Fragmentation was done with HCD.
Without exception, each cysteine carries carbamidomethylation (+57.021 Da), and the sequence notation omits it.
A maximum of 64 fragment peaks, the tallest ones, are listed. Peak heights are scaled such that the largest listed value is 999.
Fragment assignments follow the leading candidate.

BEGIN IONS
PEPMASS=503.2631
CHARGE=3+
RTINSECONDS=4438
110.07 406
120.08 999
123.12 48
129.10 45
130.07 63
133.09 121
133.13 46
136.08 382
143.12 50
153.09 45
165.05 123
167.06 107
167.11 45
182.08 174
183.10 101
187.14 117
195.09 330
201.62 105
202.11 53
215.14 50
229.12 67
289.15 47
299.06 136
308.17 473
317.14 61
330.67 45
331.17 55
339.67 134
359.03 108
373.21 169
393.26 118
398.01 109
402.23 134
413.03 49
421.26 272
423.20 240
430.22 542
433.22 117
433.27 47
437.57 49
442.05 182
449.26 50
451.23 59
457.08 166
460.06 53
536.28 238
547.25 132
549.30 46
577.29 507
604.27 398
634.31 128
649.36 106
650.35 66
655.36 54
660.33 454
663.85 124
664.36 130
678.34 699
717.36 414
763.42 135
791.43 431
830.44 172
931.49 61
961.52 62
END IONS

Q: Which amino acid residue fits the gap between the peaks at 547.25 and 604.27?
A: Between the peaks lies a gap of 57.02, matching glycine (G), for which the residue mass is 57.02.

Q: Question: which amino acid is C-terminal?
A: Tyrosine (Y).

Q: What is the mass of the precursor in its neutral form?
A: Computed: 1506.767 Da. Method: (m/z − 1.00728) × 3.

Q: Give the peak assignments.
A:
- 182.08: y1 +Y
- 547.25: y4 +HLD
- 604.27: y5 +G
- 717.36: y6 +L
- 830.44: y7 +L
- 931.49: y8 +T
- 451.23: y11^3 +CLF
- 317.14: b2 +RC
- 430.22: b3 +L
- 577.29: b4 +F
- 289.15: b4^2
- 678.34: b5 +T
- 339.67: b5^2
- 791.43: b6 +L
- 961.52: b8 +LG
- 663.85: b11^2 +HLD
- 660.33: b5-H2O
- 330.67: b5-H2O^2
- 402.23: a3
- 763.42: a6
- 187.14: internal TL-CO
- 195.09: internal GH
- 215.14: internal TL
- 229.12: internal LD
- 308.17: internal LGH
- 421.26: internal LLGH
- 423.20: internal GHLD
- 110.07: immonium H
- 120.08: immonium F
- 136.08: immonium Y
- 664.36: b11^2 iso1

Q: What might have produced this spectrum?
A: RCLFTLLGHLDY
Est. probability: 99%
Alternatives: none in contention